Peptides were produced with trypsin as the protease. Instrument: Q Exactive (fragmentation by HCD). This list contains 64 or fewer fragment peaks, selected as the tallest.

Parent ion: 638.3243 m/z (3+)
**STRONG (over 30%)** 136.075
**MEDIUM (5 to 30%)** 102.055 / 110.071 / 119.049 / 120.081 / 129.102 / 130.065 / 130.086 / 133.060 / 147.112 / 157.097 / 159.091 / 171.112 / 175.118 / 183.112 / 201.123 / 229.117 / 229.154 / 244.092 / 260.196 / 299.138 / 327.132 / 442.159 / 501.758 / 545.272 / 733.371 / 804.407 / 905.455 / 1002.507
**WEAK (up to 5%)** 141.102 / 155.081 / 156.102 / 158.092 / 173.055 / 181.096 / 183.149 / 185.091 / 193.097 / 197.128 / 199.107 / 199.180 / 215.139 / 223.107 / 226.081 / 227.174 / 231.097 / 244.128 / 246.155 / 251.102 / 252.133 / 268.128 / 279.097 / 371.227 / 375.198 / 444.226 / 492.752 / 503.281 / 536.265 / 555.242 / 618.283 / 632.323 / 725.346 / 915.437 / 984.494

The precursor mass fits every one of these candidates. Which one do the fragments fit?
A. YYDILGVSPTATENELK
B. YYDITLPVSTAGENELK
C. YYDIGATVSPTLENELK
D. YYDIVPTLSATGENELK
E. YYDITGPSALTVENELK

Option A. A count of matched b and y ions gives 14 for A, 7 for B, 7 for C, 7 for D and 7 for E.

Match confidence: 99%
Peak annotations: y1 at 147.112, y2 at 260.196, y4 at 503.281, y5 at 632.323, y6 at 733.371, y7 at 804.407, y8 at 905.455, y9 at 1002.507, y9++ at 501.758, y10++ at 545.272, b2 at 327.132, b3 at 442.159, b4 at 555.242, b6 at 725.346, y1-H2O at 129.102, y1-NH3 at 130.086, y3-H2O at 371.227, y8-H2O++ at 444.226, y9-H2O at 984.494, y9-H2O++ at 492.752, y10-H2O++ at 536.265, a2 at 299.138, int GV at 157.097, int LG at 171.112, int PT-H2O at 181.096, int SP at 185.091, int PT at 199.107, int IL-CO at 199.180, int DI-CO at 201.123, int EN-H2O at 226.081, int IL at 227.174, int DI at 229.117, int TE at 231.097, int EN at 244.092, int GVS at 244.128, int YD-CO at 251.102, int YD at 279.097, immonium E at 102.055, immonium Y at 136.075